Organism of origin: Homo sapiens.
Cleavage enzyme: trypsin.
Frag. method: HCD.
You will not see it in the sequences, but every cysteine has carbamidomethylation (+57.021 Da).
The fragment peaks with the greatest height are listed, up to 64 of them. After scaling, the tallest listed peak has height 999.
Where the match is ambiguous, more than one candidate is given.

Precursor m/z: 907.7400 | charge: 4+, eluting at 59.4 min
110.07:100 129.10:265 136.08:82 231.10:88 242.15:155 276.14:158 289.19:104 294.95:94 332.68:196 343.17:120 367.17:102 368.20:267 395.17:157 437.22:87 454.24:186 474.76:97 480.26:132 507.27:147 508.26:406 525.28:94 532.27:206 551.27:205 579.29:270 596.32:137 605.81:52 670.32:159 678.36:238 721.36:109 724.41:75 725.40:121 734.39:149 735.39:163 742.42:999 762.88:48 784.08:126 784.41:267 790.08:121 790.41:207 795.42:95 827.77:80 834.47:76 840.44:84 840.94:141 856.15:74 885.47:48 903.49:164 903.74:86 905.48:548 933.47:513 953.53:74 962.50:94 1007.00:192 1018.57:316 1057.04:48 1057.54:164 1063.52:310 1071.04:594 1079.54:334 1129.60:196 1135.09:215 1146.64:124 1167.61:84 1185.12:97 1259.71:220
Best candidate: RGEAHLAVNDFELARADFQKVLQLYPNNKAAK selected as M+1
Estimated confidence: fairly confident
Mods: none | Elemental formula: C162H256N48O47 | Share of listed intensity explained: 69% | Bonds covered: 20 of 31 | Precursor neutral mass: 3626.931 Da (M+1 peak)
Interpreted peaks: H immonium (110.07) | y1-18 (129.10) | Y immonium (136.08) | internal LQ (242.15) | b5(2+) (276.14) | y3 (289.19) | b6(2+) (332.68) | b3 (343.17) | b7(2+) (368.20) | internal GEAH (395.17) | internal PNNK (454.24) | b9(2+) (474.76) | internal PNNKA (525.28) | b10(2+) (532.27) | b5 (551.27) | internal PNNKAA (596.32) | b11(2+) (605.81) | b12(2+) (670.32) | y7-17 (725.40) | b7 (735.39) | y7 (742.42) | b21(3+) (790.08) | b21(3+) M+1 (790.41) | b22(3+) (827.77) | b8 (834.47) | b15(2+) (840.44) | b15(2+) M+1 (840.94) | y8 (905.48) | b17(2+) (933.47) | b25(3+) (962.50) | b18(2+) (1007.00) | y9 (1018.57) | b10 (1063.52) | b19(2+) (1071.04) | y10-17 (1129.60) | b20(2+) (1135.09) | y10 (1146.64) | y11 (1259.71)